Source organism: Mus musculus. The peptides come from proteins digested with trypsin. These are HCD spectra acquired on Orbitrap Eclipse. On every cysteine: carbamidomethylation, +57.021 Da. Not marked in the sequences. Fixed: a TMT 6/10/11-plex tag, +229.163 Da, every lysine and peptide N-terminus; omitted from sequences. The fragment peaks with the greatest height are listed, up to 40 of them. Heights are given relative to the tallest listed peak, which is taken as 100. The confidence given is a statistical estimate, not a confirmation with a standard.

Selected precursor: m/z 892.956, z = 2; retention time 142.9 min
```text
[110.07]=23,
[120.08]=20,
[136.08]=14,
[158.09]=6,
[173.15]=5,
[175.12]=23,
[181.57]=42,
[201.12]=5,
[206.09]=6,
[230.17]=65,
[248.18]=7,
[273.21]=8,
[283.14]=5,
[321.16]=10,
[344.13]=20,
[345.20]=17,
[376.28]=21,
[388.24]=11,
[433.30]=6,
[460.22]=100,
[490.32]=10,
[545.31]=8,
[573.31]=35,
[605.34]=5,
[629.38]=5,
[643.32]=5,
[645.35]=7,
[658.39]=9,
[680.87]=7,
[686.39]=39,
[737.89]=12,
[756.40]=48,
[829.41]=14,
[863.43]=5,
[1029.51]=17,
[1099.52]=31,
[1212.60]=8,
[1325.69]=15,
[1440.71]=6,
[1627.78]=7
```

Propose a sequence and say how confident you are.
DDILPMDLGTFYR
Match confidence: confident

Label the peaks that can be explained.
m/z 175.12: y1
m/z 643.32: y5
m/z 756.40: y6
m/z 1099.52: y9
m/z 1212.60: y10
m/z 1325.69: y11
m/z 1440.71: y12
m/z 345.20: b1
m/z 460.22: b2
m/z 573.31: b3
m/z 686.39: b4
m/z 1029.51: b7
m/z 158.09: y1-NH3
m/z 321.16: y2-NH3
m/z 545.31: a3
m/z 658.39: a4
m/z 344.13: int(PMD)
m/z 120.08: imm F
m/z 136.08: imm Y
m/z 230.17: intact tag

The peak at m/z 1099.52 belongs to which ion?
m/z 1099.52 is labelled y9, which refers to the last 9 residues (PMDLGTFYR), charge 1+.

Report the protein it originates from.
Autophagy-related protein 13 (Atg13, Q91YI1), residues 455 to 467.

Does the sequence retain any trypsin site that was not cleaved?
Zero.

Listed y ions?
y1, y5, y6, y9, y10, y11 and y12.